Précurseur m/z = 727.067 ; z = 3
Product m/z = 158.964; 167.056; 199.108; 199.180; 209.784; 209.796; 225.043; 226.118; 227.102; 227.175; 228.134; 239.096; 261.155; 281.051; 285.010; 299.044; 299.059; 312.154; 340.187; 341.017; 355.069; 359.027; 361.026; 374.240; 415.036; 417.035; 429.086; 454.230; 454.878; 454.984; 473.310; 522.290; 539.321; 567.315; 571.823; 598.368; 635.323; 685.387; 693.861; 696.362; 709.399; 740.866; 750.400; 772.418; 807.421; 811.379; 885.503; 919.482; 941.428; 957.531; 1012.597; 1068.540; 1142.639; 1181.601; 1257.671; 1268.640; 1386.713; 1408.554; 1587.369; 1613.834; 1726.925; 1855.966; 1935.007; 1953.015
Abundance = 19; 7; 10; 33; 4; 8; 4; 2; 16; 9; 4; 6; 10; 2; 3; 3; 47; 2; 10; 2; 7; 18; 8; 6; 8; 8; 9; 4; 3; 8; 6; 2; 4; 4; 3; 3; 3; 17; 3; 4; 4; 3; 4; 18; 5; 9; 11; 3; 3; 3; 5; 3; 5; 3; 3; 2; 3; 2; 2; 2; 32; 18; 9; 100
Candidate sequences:
* LLPELNLEDEKLSPDVLNK: 99%
Protein match: AAA family ATPase, CDC48 subfamily protein (cdc48-6, A0A060HU21)
Position in protein: 399-417
Neutral mass: 2178.179 Da
Fragment assignments:
* 199.11 = int PE-28
* 199.18 = a2
* 227.10 = int PE
* 227.18 = b2
* 228.13 = int LN
* 261.16 = y2
* 312.15 = int PDV
* 340.19 = int LPE
* 374.24 = y3
* 454.23 = int PELN
* 473.31 = y4
* 567.32 = int PELNL
* 571.82 = y10^2
* 685.39 = y6
* 693.86 = y12^2
* 750.40 = y13^2
* 772.42 = y7
* 807.42 = y14^2
* 885.50 = y8
* 919.48 = y16-18^2
* 1142.64 = y10
* 1257.67 = y11
* 1386.71 = y12
* 1613.83 = y14
* 1726.93 = y15
* 1855.97 = y16
* 1935.01 = y17-18
* 1953.02 = y17

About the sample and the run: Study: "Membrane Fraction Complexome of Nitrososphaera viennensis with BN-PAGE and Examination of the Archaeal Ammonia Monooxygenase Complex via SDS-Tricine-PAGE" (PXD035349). Sample organism: Nitrososphaera viennensis EN76. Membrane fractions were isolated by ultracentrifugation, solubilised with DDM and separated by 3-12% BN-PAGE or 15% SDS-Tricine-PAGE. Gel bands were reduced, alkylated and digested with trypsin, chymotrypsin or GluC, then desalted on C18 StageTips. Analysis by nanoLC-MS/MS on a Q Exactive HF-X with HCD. Conditions of this sample: strain: EN76; material: membrane fraction; medium: freshwater medium with ammonium chloride and pyruvate; setting: continuous bioreactor culture; extract: n-dodecyl-beta-D-maltoside solubilised membrane proteins, gel bands. Proteolysis: trypsin. Peaks come from MaxQuant's processed lists, in which most multiply charged fragments are given as 1+.